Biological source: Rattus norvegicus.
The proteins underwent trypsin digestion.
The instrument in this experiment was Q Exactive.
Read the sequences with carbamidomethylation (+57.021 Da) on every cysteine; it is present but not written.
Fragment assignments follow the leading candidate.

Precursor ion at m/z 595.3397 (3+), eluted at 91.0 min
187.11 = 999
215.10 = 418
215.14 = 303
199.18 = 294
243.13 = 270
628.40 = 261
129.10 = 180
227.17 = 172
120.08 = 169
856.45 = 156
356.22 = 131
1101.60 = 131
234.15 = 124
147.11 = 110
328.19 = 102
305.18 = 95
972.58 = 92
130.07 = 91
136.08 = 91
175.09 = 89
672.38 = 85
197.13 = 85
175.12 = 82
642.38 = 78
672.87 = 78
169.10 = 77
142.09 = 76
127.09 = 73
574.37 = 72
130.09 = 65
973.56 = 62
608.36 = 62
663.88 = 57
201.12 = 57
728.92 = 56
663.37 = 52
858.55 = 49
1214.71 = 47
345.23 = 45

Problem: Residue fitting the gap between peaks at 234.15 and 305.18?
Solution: The residue mass of alanine (A) is 71.04, which matches the gap of 71.03.

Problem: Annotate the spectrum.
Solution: y1 +K 147.11, y2 +S 234.15, y3 +A 305.18, y6 +PLL 628.40, y9 +DTK 972.58, y11 +IE 1214.71, y12++ +E 672.38, y13++ +I 728.92, b2 +DV 215.10, b3 +I 328.19, y1-H2O 129.10, y1-NH3 130.09, y4-NH3++ 201.12, y12-H2O++ 663.37, a2 187.11, int II-CO 199.18, int II 227.17, y12-H2O++ 13C 663.88

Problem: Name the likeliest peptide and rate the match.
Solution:
* DVIIEIEDTKPLLASK, secure

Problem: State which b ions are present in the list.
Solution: b2 and b3.